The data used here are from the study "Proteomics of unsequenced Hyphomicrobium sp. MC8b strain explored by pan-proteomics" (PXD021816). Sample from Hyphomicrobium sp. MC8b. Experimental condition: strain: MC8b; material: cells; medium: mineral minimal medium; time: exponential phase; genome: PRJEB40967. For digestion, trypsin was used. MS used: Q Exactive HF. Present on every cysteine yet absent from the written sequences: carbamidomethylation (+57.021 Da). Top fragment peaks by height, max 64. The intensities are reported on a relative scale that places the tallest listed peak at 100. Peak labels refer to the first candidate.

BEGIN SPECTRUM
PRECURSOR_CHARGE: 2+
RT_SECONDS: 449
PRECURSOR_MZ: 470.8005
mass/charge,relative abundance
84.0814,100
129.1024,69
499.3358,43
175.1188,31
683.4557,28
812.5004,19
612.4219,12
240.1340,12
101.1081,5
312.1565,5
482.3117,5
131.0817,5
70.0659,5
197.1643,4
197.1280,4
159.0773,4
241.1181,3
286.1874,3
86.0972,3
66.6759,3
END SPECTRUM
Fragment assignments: 175.12: y1, 499.34: y4, 612.42: y5, 683.46: y6, 812.50: y7, 286.19: y2-NH3, 482.31: y4-NH3, 240.13: b2-H2O, 241.12: b2-NH3, 312.16: b3-NH3, 101.11: a1, 197.13: int(PV), 70.07: immonium P, 84.08: immonium K-NH3, 86.10: immonium L/I
Sequence: KEALPVKR (prob. 65%); alternatively KEAIPVKR (prob. 30%)